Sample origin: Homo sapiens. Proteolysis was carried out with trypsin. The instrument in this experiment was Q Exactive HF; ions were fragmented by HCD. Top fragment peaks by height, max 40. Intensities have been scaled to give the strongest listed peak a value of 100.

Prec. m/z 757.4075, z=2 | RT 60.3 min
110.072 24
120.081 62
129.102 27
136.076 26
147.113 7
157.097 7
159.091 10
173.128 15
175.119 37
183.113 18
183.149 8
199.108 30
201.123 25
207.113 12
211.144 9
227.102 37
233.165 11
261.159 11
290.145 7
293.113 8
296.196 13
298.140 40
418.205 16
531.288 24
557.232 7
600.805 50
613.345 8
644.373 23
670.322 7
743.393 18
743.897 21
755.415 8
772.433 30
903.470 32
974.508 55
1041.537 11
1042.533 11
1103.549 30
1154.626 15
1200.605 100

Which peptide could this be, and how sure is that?
1. ISLPEAMQLLQDR: firm

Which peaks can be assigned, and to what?
y1	175.119
y2	290.145
y3	418.205
y4	531.288
y5	644.373
y6	772.433
y7	903.470
y8	974.508
y9	1103.549
y10	1200.605
y10^2	600.805
b2	201.123
b2-H2O	183.113
b3-H2O	296.196
a2	173.128
int(LP-CO)	183.149
int(PE-CO)	199.108
int(LP)	211.144
int(PE)	227.102
int(PEA)	298.140
int(PEAMQL)	670.322

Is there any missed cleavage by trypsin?
Missed cleavages: none.

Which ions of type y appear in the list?
y1, y2, y3, y4, y5, y6, y7, y8, y9 and y10.

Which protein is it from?
Pre-rRNA-processing protein TSR1 homolog (TSR1, Q2NL82), residues 94 to 106.